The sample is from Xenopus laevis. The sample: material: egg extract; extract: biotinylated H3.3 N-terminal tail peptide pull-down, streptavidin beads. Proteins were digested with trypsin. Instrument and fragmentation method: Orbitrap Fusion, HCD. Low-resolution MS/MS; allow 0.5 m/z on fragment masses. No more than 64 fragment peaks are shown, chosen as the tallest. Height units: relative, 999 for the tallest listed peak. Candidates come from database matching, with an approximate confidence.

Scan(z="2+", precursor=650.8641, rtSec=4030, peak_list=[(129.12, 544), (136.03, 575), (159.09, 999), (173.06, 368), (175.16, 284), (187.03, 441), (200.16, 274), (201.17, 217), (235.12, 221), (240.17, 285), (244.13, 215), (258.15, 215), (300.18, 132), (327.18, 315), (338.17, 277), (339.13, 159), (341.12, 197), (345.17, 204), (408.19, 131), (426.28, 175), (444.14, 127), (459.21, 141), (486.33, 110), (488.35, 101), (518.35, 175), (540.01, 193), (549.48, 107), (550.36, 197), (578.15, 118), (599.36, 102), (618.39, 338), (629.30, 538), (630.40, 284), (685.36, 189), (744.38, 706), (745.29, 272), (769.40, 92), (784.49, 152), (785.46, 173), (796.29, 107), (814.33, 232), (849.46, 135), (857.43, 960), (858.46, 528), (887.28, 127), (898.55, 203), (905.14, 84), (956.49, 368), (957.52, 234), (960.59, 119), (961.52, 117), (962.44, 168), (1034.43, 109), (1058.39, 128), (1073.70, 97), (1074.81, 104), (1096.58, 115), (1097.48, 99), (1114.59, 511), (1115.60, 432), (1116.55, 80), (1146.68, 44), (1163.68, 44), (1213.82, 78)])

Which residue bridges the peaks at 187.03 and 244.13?
Gap of 57.10 observed, consistent with residue mass 57.02 for glycine (G).

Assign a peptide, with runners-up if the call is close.
SVGTVLDGLNIGR
Probability: 99%
Also possible: none found

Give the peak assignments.
175.16  y_1
459.21  y_4
629.30  y_6
744.38  y_7
857.43  y_8
956.49  y_9
1114.59  y_11
1213.82  y_12
187.03  b_2
244.13  b_3
444.14  b_5
1096.58  y_11-H2O
426.28  b_5-H2O
159.09  a_2
327.18  b_4-H2O or y_3-H2O
345.17  b_4 or y_3
630.40  y_6 isotope
745.29  y_7 isotope
858.46  y_8 isotope
957.52  y_9 isotope
1097.48  y_11-H2O isotope
1115.60  y_11 isotope

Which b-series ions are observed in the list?
b2, b3 and b5.